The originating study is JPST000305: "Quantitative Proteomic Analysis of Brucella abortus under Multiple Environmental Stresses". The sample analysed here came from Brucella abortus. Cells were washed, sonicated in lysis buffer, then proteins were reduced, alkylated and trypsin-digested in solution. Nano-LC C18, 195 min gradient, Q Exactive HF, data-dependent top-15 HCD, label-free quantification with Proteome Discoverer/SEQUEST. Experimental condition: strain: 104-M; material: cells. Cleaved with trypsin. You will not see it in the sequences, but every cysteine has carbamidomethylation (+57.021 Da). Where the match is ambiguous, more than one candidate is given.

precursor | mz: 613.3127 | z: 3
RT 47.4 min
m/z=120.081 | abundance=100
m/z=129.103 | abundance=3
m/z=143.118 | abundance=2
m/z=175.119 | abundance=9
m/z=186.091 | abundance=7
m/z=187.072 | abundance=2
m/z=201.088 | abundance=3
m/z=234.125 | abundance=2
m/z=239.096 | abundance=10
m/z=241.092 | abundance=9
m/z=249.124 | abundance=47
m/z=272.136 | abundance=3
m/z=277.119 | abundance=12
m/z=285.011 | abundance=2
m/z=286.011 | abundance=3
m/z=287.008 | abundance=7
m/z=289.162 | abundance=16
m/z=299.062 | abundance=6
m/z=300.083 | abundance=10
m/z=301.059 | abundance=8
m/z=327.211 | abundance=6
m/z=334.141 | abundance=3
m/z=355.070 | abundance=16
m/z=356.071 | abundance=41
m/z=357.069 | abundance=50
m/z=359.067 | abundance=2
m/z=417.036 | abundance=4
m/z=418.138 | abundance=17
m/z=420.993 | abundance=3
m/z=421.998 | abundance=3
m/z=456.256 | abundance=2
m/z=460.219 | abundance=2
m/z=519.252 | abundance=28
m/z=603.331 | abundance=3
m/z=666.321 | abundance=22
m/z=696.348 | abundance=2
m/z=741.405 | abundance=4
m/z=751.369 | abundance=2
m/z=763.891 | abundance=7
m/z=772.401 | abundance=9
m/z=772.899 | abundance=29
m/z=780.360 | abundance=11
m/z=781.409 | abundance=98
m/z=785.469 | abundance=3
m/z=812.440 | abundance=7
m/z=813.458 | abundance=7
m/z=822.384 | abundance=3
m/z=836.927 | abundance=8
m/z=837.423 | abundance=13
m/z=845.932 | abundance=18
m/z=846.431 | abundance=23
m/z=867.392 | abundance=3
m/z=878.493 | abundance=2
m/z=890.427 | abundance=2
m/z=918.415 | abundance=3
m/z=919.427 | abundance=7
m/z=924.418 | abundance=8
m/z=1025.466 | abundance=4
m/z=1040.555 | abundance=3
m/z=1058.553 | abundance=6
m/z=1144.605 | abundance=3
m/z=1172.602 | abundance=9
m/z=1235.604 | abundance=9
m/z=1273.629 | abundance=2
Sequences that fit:
  FEGLRPITGSNFTENR: 99%
Mods: none; Chemical formula: C80H124N24O26; Monoisotopic mass: 1836.9119 Da; Intensity explained: 67%; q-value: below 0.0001; Residues the ladder does not order: P6-I7, T13-E14
Matched peaks:
120.081	imm(F)
175.119	y1
187.072	internal-EG
249.124	a2
272.136	y2-NH3
277.119	b2
289.162	y2
327.211	internal-GLR
334.141	b3
456.256	internal-EGLR
519.252	y4
603.331	b5
666.321	y5
696.348	y12^2
772.401	y14-H2O^2
772.899	y14-NH3^2
780.360	y6
781.409	y14^2
785.469	a7
813.458	b7
836.927	y15-H2O^2
837.423	y15-NH3^2
845.932	y15^2
846.431	y15^2 isotope
867.392	y7
924.418	y8
1025.466	y9
1040.555	b10-H2O
1058.553	b10
1144.605	a11
1172.602	b11
1235.604	y11